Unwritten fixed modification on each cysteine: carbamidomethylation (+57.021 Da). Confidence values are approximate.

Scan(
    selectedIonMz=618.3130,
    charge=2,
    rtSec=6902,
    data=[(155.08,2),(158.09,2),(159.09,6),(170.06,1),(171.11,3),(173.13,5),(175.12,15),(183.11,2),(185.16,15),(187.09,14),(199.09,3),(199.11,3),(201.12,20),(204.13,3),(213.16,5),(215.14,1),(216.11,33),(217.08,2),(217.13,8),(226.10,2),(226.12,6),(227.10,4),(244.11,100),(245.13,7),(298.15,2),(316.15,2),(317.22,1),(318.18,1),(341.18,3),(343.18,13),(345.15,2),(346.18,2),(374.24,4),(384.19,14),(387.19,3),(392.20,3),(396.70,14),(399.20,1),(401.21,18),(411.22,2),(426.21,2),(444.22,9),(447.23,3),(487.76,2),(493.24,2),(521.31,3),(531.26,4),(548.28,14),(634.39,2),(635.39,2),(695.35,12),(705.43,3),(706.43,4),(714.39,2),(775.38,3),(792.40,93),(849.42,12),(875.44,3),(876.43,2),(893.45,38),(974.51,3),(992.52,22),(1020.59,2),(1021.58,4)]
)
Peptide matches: {"GWVTPFFPER": "99%"}
Modifications: none
Molecular formula: C61H82N14O14
Precursor error: -1.7 ppm
Bonds covered: 7 of 9
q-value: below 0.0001
From protein: DNA-directed RNA polymerase subunit beta (rpoB, Q5LMQ5)
Location: 243-252
Organism: Ruegeria pomeroyi
Order not fixed by the main ion series: G1-W2, P8-E9
What each peak is: 158.09 y1-17, 159.09 immonium W, 171.11 internal-TP-28, 173.13 internal-VT-28, 175.12 y1, 183.11 internal-VT-18, 199.11 internal-TP, 201.12 internal-VT, 216.11 a2, 217.13 internal-PF-28, 226.10 b2-18, 227.10 internal-PE, 244.11 b2, 245.13 internal-PF, 343.18 b3, 384.19 y3-17, 392.20 internal-PFF, 396.70 y6^2, 401.21 y3, 426.21 b4-18, 444.22 b4, 447.23 y7^2, 487.76 y8-18^2, 493.24 internal-TPFF, 531.26 y4-17, 548.28 y4, 695.35 y5, 775.38 y6-17, 792.40 y6, 875.44 y7-18, 876.43 y7-17, 893.45 y7, 974.51 y8-18, 992.52 y8
Looks chimeric with: LVDTVALFGLGK (2+, m/z 616.87): 204.13 y2, 213.16 b2, 317.22 y3, 374.24 y4, 521.31 y5, 634.39 y6, 705.43 y7

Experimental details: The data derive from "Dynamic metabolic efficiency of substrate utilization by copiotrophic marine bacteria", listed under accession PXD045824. Organisms in this study: Alteromonas macleodii and Ruegeria pomeroyi DSS-3. Protein extracts, tryptic digest; trap and C18 Reprosil-Gold nanoLC column, 190 min formic acid/acetonitrile gradient; Orbitrap Fusion, orbitrap MS1 at 240000 resolution, data-dependent ion-trap MS/MS, label-free. Experimental condition: strain: DSS-3; material: cells; medium: acetate. Digestion protease: trypsin. Instrument used: Orbitrap Fusion.